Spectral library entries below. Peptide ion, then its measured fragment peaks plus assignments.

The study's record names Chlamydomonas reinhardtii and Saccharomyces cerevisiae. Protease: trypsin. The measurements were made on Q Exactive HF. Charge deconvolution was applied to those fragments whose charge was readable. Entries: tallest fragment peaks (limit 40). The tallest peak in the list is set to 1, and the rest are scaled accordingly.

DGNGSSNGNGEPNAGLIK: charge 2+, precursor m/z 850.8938
129.07  0.115
129.10  0.241 y1-H2O
134.99  0.068
147.11  0.247 y1
175.12  0.476
178.05  0.164
201.12  0.090
210.03  0.141
258.11  0.148
260.20  0.083 y2
314.11  0.136
332.12  0.108
344.12  0.076 b4
418.20  0.067
430.30  0.169 y4
453.24  0.104 PNAGL internal
483.15  0.072
505.24  0.074
541.27  0.073
592.27  0.180
675.33  0.087
712.44  1.000 y7
729.43  0.076
780.33  0.151
796.33  0.096
803.37  0.121
808.38  0.103
833.37  0.238
867.36  0.107
898.50  0.291 y9
904.44  0.172
905.43  0.136
950.43  0.083
951.52  0.681
977.47  0.240
1012.53  0.072 y10
1069.57  0.194 y11
1070.56  0.070
1183.59  0.102 y12
1270.63  0.187 y13
Estimated confidence: firm

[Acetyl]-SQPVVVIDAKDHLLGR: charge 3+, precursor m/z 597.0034
128.07  0.173
129.07  0.586
129.10  0.533
130.09  0.181
134.99  0.433
136.08  0.213
147.11  0.287
169.13  0.559
175.12  0.417 y1
178.05  0.693
185.17  0.187
197.13  0.655
199.14  0.182
199.18  0.380
210.02  0.489
212.10  0.165
216.12  0.677
233.17  0.411
240.10  0.508 b2-H2O
261.16  0.308
269.17  0.192
296.20  0.426 PVV internal
303.12  0.164
332.20  0.182
349.16  0.207
395.27  0.236 PVVV internal
485.28  0.296
494.27  0.252 KDHL internal
595.37  0.419 y5
678.39  1.000
689.37  0.391
710.40  0.177 y6
825.46  0.189
909.52  0.302 y8
965.49  0.241
1024.55  0.436 y9
1137.64  0.739 y10
1236.71  0.852 y11
1335.78  0.578 y12
1531.88  0.567 y14
Estimated confidence: firm